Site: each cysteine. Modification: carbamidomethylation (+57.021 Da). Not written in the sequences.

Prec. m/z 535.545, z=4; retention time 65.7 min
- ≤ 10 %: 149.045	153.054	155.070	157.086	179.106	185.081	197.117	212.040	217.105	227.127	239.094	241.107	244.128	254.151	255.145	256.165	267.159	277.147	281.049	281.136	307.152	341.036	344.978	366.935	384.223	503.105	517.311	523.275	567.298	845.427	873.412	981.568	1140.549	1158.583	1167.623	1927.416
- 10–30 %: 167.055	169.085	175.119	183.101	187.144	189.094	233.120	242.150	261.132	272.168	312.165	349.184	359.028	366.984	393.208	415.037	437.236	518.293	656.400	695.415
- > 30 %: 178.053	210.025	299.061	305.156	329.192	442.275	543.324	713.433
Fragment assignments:
mz,ion
175.119,y1
272.168,y2
329.192,y3
442.275,y4
543.324,y5
656.400,y6
713.433,y7
1158.583,y11
256.165,b3
384.223,b4
981.568,b10
1167.623,b12
255.145,y2-NH3
312.165,y3-NH3
695.415,y7-H2O
518.293,b11-NH3++
242.150,AGI internal
Assignment: AALQAGIDKLADCVGLTLGPR, 99%
Modifications: only the fixed ones
Chemical formula: C92H159N27O29S
Theoretical neutral mass: 2138.1518 Da
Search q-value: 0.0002
Observed mass: 2138.151 Da
Order taken from the database: A1-L3, A5-L10, A11-D12, C13-V14

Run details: Sample from Arabidopsis thaliana. Sample details: strain: Col-0; material: seedlings; time: 2 weeks old. The digesting enzyme was trypsin. Fragmentation was carried out by HCD, with Q Exactive as the instrument.